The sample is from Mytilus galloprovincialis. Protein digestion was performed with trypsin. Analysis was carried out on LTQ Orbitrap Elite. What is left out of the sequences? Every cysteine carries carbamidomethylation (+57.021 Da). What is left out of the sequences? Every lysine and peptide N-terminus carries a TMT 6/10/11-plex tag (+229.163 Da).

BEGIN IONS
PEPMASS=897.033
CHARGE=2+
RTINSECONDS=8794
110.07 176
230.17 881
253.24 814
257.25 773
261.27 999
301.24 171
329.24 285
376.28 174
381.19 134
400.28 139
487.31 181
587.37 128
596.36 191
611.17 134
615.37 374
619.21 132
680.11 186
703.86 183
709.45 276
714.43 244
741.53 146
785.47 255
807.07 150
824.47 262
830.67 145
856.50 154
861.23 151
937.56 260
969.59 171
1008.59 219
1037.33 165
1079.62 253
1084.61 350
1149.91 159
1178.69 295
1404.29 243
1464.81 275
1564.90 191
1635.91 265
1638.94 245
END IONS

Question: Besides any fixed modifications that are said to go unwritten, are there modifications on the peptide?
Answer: Negative.

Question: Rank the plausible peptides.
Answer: {"VASQVAALDIGYK": 0.99}

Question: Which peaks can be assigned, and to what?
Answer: y(1)+ +K (376.28), y(3)+ +GY (596.36), y(4)+ +I (709.45), y(5)+ +D (824.47), y(6)+ +L (937.56), y(7)+ +A (1008.59), y(8)+ +A (1079.62), y(9)+ +V (1178.69), y(12)+ +ASQ (1464.81), b(1)+ +V (329.24), b(2)+ +A (400.28), b(3)+ +S (487.31), b(4)+ +Q (615.37), b(5)+ +V (714.43), b(6)+ +A (785.47), b(7)+ +A (856.50), b(8)+ +L (969.59), b(9)+ +D (1084.61), a(1)+ (301.24), a(4)+ (587.37), cleaved tag (230.17)

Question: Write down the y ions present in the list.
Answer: y1, y3, y4, y5, y6, y7, y8, y9 and y12.

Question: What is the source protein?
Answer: NADH-ubiquinone oxidoreductase 75 kDa subunit, mitochondrial (MGAL_10B061494, A0A8B6H6W6), residues 613 to 625.

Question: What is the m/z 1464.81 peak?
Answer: The m/z 1464.81 peak is y(12)+, meaning the last 12 residues (ASQVAALDIGYK), charge 1+.

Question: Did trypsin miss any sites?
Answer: None present.